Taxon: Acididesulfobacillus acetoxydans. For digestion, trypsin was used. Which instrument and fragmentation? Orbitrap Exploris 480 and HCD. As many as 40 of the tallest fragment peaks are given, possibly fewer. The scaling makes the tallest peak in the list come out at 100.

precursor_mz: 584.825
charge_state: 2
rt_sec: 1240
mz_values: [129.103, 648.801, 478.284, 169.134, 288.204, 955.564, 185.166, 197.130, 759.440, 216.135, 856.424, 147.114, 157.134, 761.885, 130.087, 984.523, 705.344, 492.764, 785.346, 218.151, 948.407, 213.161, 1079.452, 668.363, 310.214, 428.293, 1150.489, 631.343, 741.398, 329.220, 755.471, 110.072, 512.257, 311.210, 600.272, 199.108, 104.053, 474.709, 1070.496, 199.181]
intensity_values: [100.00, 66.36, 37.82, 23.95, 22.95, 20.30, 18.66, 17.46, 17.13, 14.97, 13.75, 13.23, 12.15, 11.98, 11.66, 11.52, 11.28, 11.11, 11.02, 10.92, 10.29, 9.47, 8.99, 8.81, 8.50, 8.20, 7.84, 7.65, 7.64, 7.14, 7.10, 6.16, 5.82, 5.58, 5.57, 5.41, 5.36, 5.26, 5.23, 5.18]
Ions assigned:
147.114  y1+ +K
741.398  y6+
856.424  y7+ +D
984.523  y8+ +K
492.764  y8++
129.103  y1-H2O+
130.087  y1-NH3+
157.134  a2+
Plausible peptides:
- AIKDYGLNFK, 90%
PTMs: none
Chemical formula: C55H85N13O15
Theoretical neutral mass: 1167.6288 Da
Matched intensity: 30%
Protein: Substrate binding domain of ABC-type glycine betaine transport system (DEACI_1259, A0A8S0XB02)
Species: Acididesulfobacillus acetoxydans
Neutral mass: 1167.635 Da
Probably mixed in: LVPVKDLDLR (2+, m/z 584.36): b2+ 213.161, y2+ 288.204, b3+ 310.214, y5+ 631.343, y6+ 759.440, y8+ 955.564